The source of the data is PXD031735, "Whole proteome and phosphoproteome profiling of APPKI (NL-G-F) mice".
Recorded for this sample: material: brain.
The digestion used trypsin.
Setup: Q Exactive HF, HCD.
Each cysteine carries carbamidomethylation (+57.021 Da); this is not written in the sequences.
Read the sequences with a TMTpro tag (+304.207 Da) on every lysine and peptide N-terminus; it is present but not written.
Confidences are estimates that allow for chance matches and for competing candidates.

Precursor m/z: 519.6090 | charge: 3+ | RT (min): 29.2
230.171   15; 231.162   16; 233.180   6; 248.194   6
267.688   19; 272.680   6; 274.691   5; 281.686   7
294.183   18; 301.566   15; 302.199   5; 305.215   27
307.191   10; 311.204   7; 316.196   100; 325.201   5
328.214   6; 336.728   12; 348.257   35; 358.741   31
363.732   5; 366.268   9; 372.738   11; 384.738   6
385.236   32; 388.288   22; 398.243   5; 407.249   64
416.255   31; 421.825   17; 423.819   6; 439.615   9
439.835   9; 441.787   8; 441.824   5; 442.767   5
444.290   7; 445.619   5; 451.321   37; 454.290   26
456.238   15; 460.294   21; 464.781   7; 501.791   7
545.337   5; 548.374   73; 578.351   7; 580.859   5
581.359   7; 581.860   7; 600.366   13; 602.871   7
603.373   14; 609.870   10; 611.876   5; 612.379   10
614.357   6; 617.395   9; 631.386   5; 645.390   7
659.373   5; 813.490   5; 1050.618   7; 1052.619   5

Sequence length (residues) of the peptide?
7 amino acid residues.

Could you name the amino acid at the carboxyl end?
Lysine (K).

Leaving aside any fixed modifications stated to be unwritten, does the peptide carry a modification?
Yes. To be listed: phosphorylation on S3 and phosphorylation on S5.

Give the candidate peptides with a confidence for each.
RTS(+79.97)IS(+79.97)PK
Posterior probability: 0.95

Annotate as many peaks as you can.
451.321,y(1)
548.374,y(2)
274.691,y(2)++
231.162,b(1)++
281.686,b(2)++
617.395,y(3)-H3PO4
545.337,b(2)-NH3
272.680,b(2)-H2O++
631.386,b(3)-H3PO4
316.196,b(3)-H3PO4++
372.738,b(4)-H3PO4++
456.238,b(5)-H3PO4++
305.215,tag ion

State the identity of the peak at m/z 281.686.
m/z 281.686 is assigned as b(2)++, that is, the first 2 residues (RT), charge 2+.

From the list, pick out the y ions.
y1 and y2.

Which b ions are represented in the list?
b1 and b2.